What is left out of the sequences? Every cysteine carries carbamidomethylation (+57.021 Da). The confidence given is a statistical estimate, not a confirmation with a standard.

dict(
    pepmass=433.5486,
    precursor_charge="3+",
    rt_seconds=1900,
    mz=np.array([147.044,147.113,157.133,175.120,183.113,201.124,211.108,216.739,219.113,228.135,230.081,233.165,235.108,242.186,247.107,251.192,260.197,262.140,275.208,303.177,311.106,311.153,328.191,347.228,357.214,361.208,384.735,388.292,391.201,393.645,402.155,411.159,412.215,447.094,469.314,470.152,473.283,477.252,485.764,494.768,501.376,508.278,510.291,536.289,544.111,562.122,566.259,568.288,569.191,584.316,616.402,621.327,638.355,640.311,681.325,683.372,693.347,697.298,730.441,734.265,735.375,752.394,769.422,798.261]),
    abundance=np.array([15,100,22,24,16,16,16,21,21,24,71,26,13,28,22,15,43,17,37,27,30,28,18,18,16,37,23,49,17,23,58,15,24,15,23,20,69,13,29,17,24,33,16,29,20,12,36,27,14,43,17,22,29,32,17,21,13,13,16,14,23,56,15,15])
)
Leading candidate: YM(ox)EENDLLKK (almost certain, 99%)
Monoisotopic mass: 1297.6224 Da
Error: +1.2 ppm
Matched intensity: 30%
Cleavages seen: 8 of 9
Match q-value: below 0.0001
Protein: B-cell receptor-associated protein (BCAP31, Q5E9F1)
Protein positions: 150-159
Organism: Bos taurus
Ion assignments: y1 at 147.113 | y2 at 275.208 | y3 at 388.292 | y4 at 501.376 | y4 2+ at 251.192 | y5 at 616.402 | y6 at 730.441 | y8 2+ at 494.768 | y9 2+ at 568.288 | b2 at 311.106 | b4 at 569.191 | b6 at 798.261 | y6-NH3 2+ at 357.214 | y8-H2O 2+ at 485.764 | y9-CH4SO 2+ at 536.289 | b2-CH4SO at 247.107 | b6-CH4SO at 734.265 | parent-CH4SO 3+ at 412.215

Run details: This one is from Bos taurus. The peptides come from proteins digested with trypsin. The spectra come from Q Exactive, and fragmentation was by HCD.